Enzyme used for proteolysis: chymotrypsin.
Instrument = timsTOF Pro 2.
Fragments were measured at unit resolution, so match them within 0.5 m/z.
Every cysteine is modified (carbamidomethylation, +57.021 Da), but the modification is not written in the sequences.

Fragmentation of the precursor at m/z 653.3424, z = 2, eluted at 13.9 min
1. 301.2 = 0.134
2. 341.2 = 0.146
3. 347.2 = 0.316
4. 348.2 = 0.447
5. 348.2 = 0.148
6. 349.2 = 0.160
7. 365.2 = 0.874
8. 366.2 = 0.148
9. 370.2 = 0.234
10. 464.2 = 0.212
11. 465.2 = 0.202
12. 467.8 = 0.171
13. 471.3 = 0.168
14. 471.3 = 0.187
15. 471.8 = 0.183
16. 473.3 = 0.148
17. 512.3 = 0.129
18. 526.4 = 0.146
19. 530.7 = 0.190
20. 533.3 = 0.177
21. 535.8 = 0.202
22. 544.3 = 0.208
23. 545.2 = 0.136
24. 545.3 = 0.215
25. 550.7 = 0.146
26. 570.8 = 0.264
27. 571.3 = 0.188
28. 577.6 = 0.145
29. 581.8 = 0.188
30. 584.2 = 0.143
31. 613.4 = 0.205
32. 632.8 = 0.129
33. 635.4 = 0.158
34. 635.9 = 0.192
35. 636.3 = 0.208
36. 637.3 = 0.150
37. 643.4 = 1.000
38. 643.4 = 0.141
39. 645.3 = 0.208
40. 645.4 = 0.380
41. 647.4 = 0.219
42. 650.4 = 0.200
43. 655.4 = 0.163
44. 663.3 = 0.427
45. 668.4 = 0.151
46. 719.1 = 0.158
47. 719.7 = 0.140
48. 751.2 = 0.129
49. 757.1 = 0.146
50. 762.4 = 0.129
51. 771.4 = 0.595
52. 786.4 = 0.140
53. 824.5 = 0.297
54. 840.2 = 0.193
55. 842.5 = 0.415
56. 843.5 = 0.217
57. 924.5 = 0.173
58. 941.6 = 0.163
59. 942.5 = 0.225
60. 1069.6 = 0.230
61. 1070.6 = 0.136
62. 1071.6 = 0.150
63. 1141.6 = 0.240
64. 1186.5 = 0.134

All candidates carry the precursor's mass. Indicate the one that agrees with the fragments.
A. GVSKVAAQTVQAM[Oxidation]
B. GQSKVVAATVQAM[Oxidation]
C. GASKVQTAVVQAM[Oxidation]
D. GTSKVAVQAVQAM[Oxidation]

Answer D: GTSKVAVQAVQAM[Oxidation].

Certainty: 0.99
Fragment ions: 347.2 y3-H2O | 348.2 y3-NH3 | 365.2 y3 | 366.2 y3 M+1 | 464.2 y4 | 473.3 b5 | 526.4 b6-H2O or b11-H2O++ | 544.3 b6 | 643.4 b7 | 663.3 y6 | 762.4 y7 | 771.4 b8 | 824.5 b9-H2O | 842.5 b9 | 843.5 b9 M+1 | 924.5 b10-NH3 | 941.6 b10 | 1069.6 b11 | 1070.6 b11 M+1